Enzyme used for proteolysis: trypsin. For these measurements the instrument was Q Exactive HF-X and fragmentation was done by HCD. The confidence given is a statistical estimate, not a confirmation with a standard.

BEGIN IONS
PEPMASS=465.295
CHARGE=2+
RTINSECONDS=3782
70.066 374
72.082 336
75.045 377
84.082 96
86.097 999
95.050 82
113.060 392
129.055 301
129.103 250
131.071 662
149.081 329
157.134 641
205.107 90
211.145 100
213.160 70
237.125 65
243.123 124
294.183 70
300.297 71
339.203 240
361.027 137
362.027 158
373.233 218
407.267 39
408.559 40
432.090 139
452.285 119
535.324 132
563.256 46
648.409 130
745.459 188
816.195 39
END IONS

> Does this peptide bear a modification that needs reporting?
No.

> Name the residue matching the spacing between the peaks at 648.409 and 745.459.
Gap of 97.050 observed, consistent with residue mass 97.053 for proline (P).

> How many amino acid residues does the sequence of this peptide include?
The peptide is 8 residues long.

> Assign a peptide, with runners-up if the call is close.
{"AIPIQIFK": "confident"}

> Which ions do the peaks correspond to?
imm. P = 70.066, imm. K-NH3 = 84.082, imm. L/I = 86.097, y_1-H2O = 129.103, a_2 = 157.134, y_2 = 294.183, internal-PIQ = 339.203, y_6 2+ = 373.233, y_3 = 407.267, internal-IPIQ = 452.285, y_4 = 535.324, y_5 = 648.409, y_6 = 745.459

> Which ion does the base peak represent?
At m/z 86.097: imm. L/I, corresponding to the immonium ion of leucine or isoleucine.

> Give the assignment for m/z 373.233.
The peak at m/z 373.233 is y_6 2+: the last 6 residues (PIQIFK), charge 2+.

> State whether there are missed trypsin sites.
The peptide contains none.

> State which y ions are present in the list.
y2, y3, y4, y5 and y6.